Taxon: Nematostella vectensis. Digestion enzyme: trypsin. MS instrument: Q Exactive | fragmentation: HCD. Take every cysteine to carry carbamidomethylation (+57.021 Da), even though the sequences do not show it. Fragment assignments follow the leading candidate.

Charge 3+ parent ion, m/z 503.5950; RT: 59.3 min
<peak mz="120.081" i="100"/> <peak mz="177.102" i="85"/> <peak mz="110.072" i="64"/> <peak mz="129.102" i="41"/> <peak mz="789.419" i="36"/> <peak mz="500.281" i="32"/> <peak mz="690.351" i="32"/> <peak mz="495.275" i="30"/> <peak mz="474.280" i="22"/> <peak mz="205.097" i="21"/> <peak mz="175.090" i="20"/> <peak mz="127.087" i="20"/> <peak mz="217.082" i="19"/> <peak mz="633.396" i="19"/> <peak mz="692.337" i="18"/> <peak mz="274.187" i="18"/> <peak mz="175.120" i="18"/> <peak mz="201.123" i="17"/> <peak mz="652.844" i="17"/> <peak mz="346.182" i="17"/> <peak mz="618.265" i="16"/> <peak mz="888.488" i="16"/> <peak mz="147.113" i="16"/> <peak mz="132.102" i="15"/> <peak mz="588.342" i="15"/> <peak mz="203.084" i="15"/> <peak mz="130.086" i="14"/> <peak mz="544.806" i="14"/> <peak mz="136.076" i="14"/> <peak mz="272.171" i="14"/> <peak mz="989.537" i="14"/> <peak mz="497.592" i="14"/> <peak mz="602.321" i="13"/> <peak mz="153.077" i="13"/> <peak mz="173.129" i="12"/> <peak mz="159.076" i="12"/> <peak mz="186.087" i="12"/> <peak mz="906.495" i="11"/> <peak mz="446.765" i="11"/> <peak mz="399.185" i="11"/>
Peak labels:
ion	m/z
immonium F	120.081
int VT-CO	173.129
y1	175.120
a2	177.102
int VT	201.123
b2	205.097
int TD	217.082
y3	346.182
y4	474.280
y9++	495.275
prec-H2O+++	497.592
y10++	544.806
y11++	602.321
y12++	652.844
y6	690.351
y7	789.419
y8	888.488
y9	989.537
Sequences that fit:
1. GFTDVTVVTDKGNR: firm
Elemental formula: C64H105N19O23; Monoisotopic mass: 1507.7631 Da; Explained intensity: 54%; Bond coverage: 10 of 13; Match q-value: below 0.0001; Observed mass: 1507.763 Da; Residues the ladder does not order: G1-F2, T9-D10, G12-N13